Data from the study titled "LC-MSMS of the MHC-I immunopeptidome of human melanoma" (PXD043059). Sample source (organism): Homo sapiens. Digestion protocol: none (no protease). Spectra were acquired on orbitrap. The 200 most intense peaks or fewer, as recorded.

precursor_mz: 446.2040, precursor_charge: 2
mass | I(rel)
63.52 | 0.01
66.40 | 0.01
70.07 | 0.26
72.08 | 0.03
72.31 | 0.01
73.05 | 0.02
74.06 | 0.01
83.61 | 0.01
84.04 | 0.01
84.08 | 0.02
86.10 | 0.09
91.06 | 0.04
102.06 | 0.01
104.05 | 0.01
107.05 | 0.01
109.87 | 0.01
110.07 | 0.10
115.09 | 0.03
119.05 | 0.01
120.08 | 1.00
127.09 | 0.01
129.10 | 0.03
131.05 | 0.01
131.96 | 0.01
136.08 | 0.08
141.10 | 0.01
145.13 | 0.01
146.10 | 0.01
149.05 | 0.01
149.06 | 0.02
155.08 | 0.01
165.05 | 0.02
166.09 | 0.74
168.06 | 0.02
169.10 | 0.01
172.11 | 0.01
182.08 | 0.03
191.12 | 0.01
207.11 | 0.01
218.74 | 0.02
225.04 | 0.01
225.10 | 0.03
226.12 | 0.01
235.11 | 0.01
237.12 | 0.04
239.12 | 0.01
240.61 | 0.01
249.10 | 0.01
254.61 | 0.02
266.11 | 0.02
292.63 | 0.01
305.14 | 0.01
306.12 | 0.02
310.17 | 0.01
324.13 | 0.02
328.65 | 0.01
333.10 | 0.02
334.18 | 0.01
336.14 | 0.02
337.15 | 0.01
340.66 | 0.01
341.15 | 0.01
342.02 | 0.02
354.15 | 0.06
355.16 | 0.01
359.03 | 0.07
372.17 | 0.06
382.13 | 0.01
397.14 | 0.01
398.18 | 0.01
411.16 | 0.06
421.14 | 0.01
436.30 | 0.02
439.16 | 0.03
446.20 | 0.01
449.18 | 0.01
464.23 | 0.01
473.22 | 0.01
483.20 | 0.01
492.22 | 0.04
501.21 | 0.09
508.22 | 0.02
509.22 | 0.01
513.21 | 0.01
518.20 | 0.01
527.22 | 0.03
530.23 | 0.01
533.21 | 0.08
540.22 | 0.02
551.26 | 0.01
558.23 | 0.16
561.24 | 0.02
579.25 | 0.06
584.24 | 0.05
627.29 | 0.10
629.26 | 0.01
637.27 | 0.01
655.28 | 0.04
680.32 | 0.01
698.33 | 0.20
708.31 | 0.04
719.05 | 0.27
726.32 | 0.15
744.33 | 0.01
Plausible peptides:
1) FSHEGPAF - 99%
PTMs: none
Monoisotopic mass: 890.3923 Da
Explained intensity: 68%
Backbone bonds with an ion: 7 of 7
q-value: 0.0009
Protein: 5,6-dihydroxyindole-2-carboxylic acid oxidase (TYRP1, P17643)
Precursor neutral mass: 890.393 Da
Residues whose order the peaks leave open: none
Labelled peaks:
imm(F) 120.08
y1 166.09
imm(P) 70.07
a7 698.33
b5 558.23
b7 726.32
a6 627.29
imm(H) 110.07
b4 501.21
b3-H2O 354.15
b3 372.17
SHEG internal 411.16
y2 237.12
b6 655.28
b7-H2O 708.31
SH internal 225.10
HEG internal 324.13
b5-H2O 540.22
HEG-H2O internal 306.12
y7 744.33
a4 473.22
p^2+ 446.20
y3 334.18
PA internal 169.10
PA-CO internal 141.10
b4-H2O 483.20
GP internal 155.08
b6-H2O 637.27
imm(E) 102.06
a5 530.23
a2 207.11
GP-CO internal 127.09
b2 235.11
imm(E-H2O) 84.04
b3-H2O isotope 355.16